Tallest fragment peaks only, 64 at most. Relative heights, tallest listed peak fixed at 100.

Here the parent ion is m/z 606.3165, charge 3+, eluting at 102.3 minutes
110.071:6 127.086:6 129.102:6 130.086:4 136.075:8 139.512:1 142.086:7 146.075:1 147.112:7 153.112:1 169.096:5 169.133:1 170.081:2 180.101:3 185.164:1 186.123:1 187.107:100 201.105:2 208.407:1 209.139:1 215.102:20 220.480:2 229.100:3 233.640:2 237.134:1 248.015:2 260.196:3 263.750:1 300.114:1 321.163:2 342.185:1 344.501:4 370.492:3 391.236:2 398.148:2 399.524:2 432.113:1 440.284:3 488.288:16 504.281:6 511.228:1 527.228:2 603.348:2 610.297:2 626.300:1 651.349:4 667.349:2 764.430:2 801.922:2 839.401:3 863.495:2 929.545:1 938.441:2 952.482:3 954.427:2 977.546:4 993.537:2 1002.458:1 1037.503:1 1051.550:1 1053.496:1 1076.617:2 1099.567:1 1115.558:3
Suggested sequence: DVLM[Oxidation]EHVNVLYPMLK 0.99
Modified residues: oxidation on M4; Calculated mass: 1815.9263 Da; Mass error: +0.7 ppm; Intensity explained: 69%; Bond coverage: 10 of 14; Source protein: Glycerol-3-phosphate acyltransferase (plsB, P58130); Protein positions: 636-650; Observed mass: 1815.928 Da; Order not shown by the fragments: D1-V2, L3-H6
Fragment annotation: 110.07 immonium H, 129.10 y1-H2O+, 130.09 y1-NH3+, 136.08 immonium Y, 147.11 y1+, 187.11 a2+, 201.11 internal PM-CO, 209.14 internal HV-CO, 215.10 b2+, 229.10 internal PM, 237.13 internal HV, 260.20 y2+, 342.19 internal PML, 391.24 y3+, 488.29 y4+, 527.23 internal LM[Oxidation]EH, 651.35 y5+, 764.43 y6+, 801.92 y13++, 863.50 y7+, 954.43 b8+, 977.55 y8+, 1053.50 b9+, 1076.62 y9+

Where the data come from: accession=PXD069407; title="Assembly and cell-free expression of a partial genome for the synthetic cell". Recorded for this sample: material: cell-free expression reaction (PURE system); time: 16 h at 37 °C; extract: tryptic digest. For digestion, trypsin was used. Measurements were performed with Q Exactive as the instrument.